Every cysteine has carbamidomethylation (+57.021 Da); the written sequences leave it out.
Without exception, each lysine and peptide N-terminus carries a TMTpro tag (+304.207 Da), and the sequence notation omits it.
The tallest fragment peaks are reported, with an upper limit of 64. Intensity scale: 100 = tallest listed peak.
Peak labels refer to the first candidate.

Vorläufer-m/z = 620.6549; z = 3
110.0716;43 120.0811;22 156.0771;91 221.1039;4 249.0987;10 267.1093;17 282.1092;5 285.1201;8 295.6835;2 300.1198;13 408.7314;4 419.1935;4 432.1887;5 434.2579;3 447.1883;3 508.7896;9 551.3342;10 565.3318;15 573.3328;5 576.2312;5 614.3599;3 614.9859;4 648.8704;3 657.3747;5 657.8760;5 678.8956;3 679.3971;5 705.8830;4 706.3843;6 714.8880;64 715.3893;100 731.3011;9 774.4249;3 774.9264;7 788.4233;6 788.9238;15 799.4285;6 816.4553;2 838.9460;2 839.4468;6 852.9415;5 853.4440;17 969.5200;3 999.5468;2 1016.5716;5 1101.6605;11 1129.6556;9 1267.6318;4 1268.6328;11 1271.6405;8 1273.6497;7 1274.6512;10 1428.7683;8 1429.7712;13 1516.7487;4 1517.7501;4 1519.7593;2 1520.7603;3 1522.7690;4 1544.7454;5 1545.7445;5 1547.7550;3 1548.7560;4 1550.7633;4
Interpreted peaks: 156.08: y1; 285.12: y2; 432.19: y3; 731.30: y6; 434.26: b1; 295.68: b2(2+); 816.46: b4; 408.73: b4(2+); 1016.57: b6; 508.79: b6(2+); 1129.66: b7; 565.33: b7(2+); 657.37: b9(2+); 1428.77: b10; 714.89: b10(2+); 788.42: b11(2+); 852.94: b12(2+); 267.11: y2-H2O; 573.33: b2-NH3; 799.43: b4-NH3; 999.55: b6-NH3; 705.88: b10-H2O(2+); 1101.66: a7; 282.11: int(PSD-H2O); 300.12: int(PSD); 447.19: int(PSDF); 576.23: int(PSDFE); 110.07: imm(H); 120.08: imm(F); 657.88: b9(2+)+i; 706.38: b10-H2O(2+)+i; 715.39: b10(2+)+i; 1429.77: b10+i
Candidates, best first:
* ERPEISLPSDFEH (0.99)
Mass error: +2.3 ppm
Intensity explained: 74%
Bonds covered: 9 of 12
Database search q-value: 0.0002
Stretches of unproven order: P3-E4, I5-S6, P8-S9

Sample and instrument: Sample source (organism): Mus musculus. Conditions of this sample: multiplex: pooled TMTpro-16plex channels of mixed experimental conditions. The proteins had been digested by trypsin. Peptides were fragmented with HCD and the spectra were recorded on Orbitrap Eclipse.